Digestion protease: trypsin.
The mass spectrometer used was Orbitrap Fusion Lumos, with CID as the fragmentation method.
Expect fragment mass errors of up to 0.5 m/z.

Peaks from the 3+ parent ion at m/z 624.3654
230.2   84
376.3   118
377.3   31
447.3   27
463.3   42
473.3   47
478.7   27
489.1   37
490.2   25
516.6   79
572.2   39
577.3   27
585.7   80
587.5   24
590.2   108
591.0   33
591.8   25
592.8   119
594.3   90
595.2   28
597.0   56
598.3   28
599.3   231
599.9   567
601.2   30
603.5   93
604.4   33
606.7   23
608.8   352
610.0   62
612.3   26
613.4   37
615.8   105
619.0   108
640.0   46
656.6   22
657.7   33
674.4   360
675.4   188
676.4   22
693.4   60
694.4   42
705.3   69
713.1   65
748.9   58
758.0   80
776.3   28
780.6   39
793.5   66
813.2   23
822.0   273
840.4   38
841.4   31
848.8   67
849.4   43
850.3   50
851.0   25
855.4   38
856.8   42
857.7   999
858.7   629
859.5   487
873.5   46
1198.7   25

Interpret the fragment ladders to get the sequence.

The neutral mass of the precursor (m/z 624.3654, 3+) is 1870.074 Da.

Starting from water plus a proton (19.018), the y series reads from the C-terminus:
y1 376.3: +357.3 = K(+229.16)
y2 463.3: +87.0 = S
y3 577.3: +114.0 = N
y4 674.4: +97.1 = P
Beyond the last y ion, up to the whole peptide (MH+): 1196.7 = an unread stretch

From a start of one proton (1.007), the b ions read from the N-terminal end:
b2 447.3: +446.3 = possibly C(+57.02) + G, after taking off the terminal +229.16
b3 594.3: +147.0 = F
b4 693.4: +99.1 = V
b5 840.4: +147.0 = F

Between the cleavages of b 840.4 and y 674.4, by the precursor mass: 357.3 = K(+229.16)

That gives (446.3 Da)FVFK[TMT6plex]PNSK[TMT6plex]; these steps do not settle the rest.

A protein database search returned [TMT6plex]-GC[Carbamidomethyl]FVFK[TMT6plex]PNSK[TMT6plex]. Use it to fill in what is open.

[TMT6plex]-GC[Carbamidomethyl] accounts for the 446.3 gap (calc. 446.215).
Calculated mass 1870.074 Da; observed 1870.074 Da.

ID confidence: confident
Matched peaks: {"y1": 376.3, "y1 isotope": 377.3, "b2": 447.3, "y2": 463.3, "y5 2+": 516.6, "y3": 577.3, "y6 2+ or b6-H2O 2+": 590.2, "b3": 594.3, "b3 isotope": 595.2, "b6 2+": 599.3, "y4": 674.4, "b4": 693.4, "y8 2+": 713.1, "b5": 840.4}